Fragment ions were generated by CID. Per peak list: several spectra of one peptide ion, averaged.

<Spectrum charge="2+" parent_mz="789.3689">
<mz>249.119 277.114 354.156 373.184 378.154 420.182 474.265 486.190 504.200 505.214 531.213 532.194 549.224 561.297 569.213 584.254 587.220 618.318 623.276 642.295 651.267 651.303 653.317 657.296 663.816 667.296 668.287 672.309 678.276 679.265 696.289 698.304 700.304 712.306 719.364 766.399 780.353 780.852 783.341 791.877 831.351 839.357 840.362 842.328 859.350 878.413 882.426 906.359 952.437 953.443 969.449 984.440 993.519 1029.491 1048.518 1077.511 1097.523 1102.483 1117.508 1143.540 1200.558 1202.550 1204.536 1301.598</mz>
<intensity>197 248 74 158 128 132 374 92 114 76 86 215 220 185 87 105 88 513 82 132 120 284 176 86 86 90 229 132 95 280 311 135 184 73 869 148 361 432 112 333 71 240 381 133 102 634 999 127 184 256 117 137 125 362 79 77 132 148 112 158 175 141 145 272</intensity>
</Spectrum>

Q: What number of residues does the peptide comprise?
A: A total of 14 residues.

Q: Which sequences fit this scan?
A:
  FETGNFYTGSPMVK	very strong

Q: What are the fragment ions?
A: a2 at 249.119, b2 at 277.114, TGNF internal at 420.182, y4 at 474.265, b5-18 at 531.213, b5-17 at 532.194, b5 at 549.224, y5 at 561.297, y6 at 618.318, y12-18^2+ at 642.295, y12^2+ at 651.303, a6 at 668.287, b6-18 at 678.276, b6-17 at 679.265, b6 at 696.289, y7 at 719.364, prec-18^2+ at 780.353, prec-18^2+ M+1 at 780.852, a7 at 831.351, b7-17 at 842.328, b7 at 859.350, y8 at 882.426, y9 at 1029.491, y10 at 1143.540, y11 at 1200.558, y12 at 1301.598

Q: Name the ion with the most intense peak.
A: Assignment for m/z 882.426: y8, i.e. the last 8 residues (YTGSPMVK), charge 1+.

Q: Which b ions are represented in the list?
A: b2, b5, b6 and b7.

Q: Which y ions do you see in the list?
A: y4, y5, y6, y7, y8, y9, y10, y11 and y12.

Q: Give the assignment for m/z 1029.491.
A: mz=1029.491; ion=y9; description=the last 9 residues (FYTGSPMVK), charge 1+